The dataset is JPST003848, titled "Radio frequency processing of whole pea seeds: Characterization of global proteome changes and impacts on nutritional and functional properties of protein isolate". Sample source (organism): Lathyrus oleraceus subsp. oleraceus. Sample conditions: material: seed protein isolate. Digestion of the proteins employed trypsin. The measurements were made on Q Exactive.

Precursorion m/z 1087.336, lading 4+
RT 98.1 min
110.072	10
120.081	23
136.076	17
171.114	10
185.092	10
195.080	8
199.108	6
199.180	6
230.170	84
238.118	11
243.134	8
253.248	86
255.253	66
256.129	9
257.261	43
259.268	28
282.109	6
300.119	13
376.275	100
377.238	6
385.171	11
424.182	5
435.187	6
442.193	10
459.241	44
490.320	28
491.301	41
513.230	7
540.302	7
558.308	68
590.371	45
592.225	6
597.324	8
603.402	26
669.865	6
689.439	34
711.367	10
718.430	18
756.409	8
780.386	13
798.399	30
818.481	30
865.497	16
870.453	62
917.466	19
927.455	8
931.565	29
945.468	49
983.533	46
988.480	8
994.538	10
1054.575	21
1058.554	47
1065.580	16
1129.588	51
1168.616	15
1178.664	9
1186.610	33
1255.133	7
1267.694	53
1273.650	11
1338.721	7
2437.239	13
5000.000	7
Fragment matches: 376.275 y1+ +K[TMT6plex]; 490.320 y2+ +N; 603.402 y3+ +L; 718.430 y4+ +D; 865.497 y5+ +F; 994.538 y6+ +E; 1065.580 y7+ +A; 1178.664 y8+ +I; 377.238 b1+ +[TMT6plex]-F; 540.302 b2+ +Y; 597.324 b3+ +G; 711.367 b4+ +N; 798.399 b5+ +S; 945.468 b6+ +F; 1058.554 b7+ +I; 1129.588 b8+ +A; 1186.610 b9+ +G; 780.386 b5-H2O+; 927.455 b6-H2O+; 238.118 GPT-H2O internal; 256.129 GPT internal; 385.171 PTGE internal; 120.081 F immonium; 136.076 Y immonium; 230.170 tag ion
Peptide candidates: {"[TMT6plex]-FYGNSFIAGPTGEIVSVADDK[TMT6plex]EEAVLIAEFDLNK[TMT6plex]": "99%"}
Modified residues: a TMT 6/10/11-plex tag on the N-terminus, a TMT 6/10/11-plex tag on K21 and a TMT 6/10/11-plex tag on K34
Formula: C190[13C]12H312N41[15N]3O61
Share of listed intensity explained: 41%
Bonds covered: 17 of 33
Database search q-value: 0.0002
From protein: N-carbamoylputrescine amidase (KIW84_014776, A0A9D5BNQ5)